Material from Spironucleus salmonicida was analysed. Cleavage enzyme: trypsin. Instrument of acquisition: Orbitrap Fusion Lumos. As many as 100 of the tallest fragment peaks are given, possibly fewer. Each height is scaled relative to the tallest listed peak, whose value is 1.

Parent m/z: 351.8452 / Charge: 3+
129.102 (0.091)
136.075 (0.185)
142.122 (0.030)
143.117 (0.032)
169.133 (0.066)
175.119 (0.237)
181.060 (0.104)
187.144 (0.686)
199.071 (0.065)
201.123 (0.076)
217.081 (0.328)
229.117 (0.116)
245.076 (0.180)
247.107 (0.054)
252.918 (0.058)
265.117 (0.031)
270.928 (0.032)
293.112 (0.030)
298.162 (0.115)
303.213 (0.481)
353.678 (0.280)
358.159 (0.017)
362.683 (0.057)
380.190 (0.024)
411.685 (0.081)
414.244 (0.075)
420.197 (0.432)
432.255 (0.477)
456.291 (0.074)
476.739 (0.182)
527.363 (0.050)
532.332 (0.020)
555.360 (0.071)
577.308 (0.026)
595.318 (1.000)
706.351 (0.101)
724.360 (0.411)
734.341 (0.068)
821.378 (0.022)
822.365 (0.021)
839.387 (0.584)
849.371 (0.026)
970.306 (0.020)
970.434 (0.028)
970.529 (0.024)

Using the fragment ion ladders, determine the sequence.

Precursor m/z 351.8452, charge 3+, neutral mass 1052.514 Da.

y-ion ladder, read starting at the C-terminus, from H2O plus a proton (19.018):
y1 175.119: +156.101 = R
y2 303.213: +128.094 = K
y3 432.255: +129.042 = E
y4 595.318: +163.063 = Y
y5 724.360: +129.042 = E
y6 839.387: +115.027 = D
Intact peptide (MH+) less the final y ion: 214.13 = possibly L/I + T

These steps get as far as [gap 214.13]DEYEKR, leaving the gaps open.

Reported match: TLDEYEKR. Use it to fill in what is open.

TL weighs 214.132, for the gap of 214.13.
Calculated mass 1052.514 Da; observed 1052.514 Da.

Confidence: confident
Marked peaks:
136.075: Imm-Y
175.119: y1
187.144: a2
201.123: internal LD-CO
217.081: internal DE-CO
229.117: internal LD
245.076: internal DE
265.117: internal EY-CO
293.112: internal EY
298.162: y4^2+
303.213: y2
353.678: y5-H2O^2+
358.159: internal LDE
362.683: y5^2+
411.685: y6-NH3^2+
414.244: y3-H2O
420.197: y6^2+
432.255: y3
476.739: y7^2+
577.308: y4-H2O
595.318: y4
706.351: y5-H2O
724.360: y5
821.378: y6-H2O
822.365: y6-NH3
839.387: y6